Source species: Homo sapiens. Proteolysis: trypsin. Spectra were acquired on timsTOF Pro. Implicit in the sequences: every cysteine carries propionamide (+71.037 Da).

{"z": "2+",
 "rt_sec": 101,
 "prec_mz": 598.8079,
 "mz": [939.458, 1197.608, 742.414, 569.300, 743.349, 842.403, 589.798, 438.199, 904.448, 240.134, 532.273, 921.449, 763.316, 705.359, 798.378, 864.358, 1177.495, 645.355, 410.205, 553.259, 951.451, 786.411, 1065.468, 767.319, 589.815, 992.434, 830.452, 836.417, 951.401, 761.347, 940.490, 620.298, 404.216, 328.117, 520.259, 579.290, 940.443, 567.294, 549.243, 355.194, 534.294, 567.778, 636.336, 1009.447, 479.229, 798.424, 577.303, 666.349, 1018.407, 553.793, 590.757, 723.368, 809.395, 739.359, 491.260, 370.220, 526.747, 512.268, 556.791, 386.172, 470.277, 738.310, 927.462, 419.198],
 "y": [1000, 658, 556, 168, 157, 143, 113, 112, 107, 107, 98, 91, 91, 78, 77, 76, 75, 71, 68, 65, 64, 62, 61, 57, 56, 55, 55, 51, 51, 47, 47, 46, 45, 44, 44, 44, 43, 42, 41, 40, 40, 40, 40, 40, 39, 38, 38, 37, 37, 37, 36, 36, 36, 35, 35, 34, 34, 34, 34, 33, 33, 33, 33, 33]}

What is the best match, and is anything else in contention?
1. EKPVCGTTYK (confidence 99%)

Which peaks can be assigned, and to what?
240.134	b2-H2O
355.194	b3
512.268	y4
569.300	y5
589.798	precursor-H2O 2+
743.349	y6
842.403	y7
921.449	y8-H2O
939.458	y8

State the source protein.
Caprin-1 (CAPRIN1, Q14444), residues 222 to 231.

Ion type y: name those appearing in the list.
y4, y5, y6, y7 and y8.

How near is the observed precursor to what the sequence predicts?
theoretical_mz=598.8026; error=+8.8 ppm.

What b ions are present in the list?
b3.